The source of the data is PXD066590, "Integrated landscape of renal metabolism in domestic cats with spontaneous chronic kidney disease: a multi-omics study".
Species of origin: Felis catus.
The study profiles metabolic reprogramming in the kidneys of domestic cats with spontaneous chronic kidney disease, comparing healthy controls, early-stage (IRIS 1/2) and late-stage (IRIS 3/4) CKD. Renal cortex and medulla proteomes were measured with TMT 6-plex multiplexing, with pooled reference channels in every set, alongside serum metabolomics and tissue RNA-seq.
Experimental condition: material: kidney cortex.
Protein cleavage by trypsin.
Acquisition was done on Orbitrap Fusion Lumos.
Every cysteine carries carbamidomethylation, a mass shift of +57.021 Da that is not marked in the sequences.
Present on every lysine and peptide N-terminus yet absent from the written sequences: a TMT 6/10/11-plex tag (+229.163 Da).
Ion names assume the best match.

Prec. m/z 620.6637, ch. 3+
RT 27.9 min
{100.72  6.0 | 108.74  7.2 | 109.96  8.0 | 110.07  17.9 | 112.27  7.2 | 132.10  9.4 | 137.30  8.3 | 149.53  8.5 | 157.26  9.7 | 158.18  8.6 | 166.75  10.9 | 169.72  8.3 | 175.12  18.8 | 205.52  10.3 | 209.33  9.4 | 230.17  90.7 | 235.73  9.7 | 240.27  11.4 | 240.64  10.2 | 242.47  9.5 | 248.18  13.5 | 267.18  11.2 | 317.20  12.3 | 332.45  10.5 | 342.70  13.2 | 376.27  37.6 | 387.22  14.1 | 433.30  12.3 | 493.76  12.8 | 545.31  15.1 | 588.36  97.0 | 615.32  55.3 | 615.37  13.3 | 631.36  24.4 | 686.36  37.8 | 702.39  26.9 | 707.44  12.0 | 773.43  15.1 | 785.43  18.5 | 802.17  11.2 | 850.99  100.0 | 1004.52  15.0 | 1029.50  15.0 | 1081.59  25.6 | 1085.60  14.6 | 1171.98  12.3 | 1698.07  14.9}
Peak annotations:
ion	m/z
y1	175.12
tag ion	230.17
y6	615.32
b4	631.36
y7	686.36
b5	702.39
b6	773.43
y8	785.43
b9	1004.52
Candidate: ISNSAASSGAVAPANSAR (0.90)
Formula: C73[13C]4H131N24[15N]O28
Mass error: -0.4 ppm
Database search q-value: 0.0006
From protein: PDZ and LIM domain 5 (PDLIM5, A0ABI7XWW3)
Position in protein: 466-483
Species: Felis catus